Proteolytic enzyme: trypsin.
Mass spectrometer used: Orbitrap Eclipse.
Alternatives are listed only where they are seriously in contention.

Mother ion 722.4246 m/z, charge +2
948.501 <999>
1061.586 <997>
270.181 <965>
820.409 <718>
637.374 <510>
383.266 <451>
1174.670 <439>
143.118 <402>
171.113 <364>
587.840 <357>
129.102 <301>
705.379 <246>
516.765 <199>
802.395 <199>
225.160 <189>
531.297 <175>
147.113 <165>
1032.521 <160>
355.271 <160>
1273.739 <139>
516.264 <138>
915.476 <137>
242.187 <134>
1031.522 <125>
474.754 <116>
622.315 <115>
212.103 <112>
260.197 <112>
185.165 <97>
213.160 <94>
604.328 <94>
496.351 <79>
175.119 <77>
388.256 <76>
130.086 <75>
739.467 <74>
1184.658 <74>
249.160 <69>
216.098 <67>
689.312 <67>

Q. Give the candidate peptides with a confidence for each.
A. AVVILKDTSEQLK, probability 0.99

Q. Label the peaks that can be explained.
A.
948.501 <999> y8
1061.586 <997> y9
270.181 <965> b3
820.409 <718> y7
637.374 <510> y11++
383.266 <451> b4
1174.670 <439> y10
143.118 <402> a2
171.113 <364> b2
587.840 <357> y10++
129.102 <301> y1-H2O
705.379 <246> y6
516.765 <199> ?
802.395 <199> y7-H2O
225.160 <189> ?
531.297 <175> y9++
147.113 <165> y1
1032.521 <160> ?
355.271 <160> a4
1273.739 <139> y11
516.264 <138> ?
915.476 <137> ?
242.187 <134> a3
1031.522 <125> ?
474.754 <116> y8++
622.315 <115> ?
212.103 <112> ?
260.197 <112> y2
185.165 <97> internal-VI-CO
213.160 <94> internal-VI
604.328 <94> y5
496.351 <79> b5
175.119 <77> ?
388.256 <76> y3
130.086 <75> y1-NH3
739.467 <74> b7
1184.658 <74> b11
249.160 <69> ?
216.098 <67> ?
689.312 <67> ?

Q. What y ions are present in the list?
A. y1, y2, y3, y5, y6, y7, y8, y9, y10 and y11.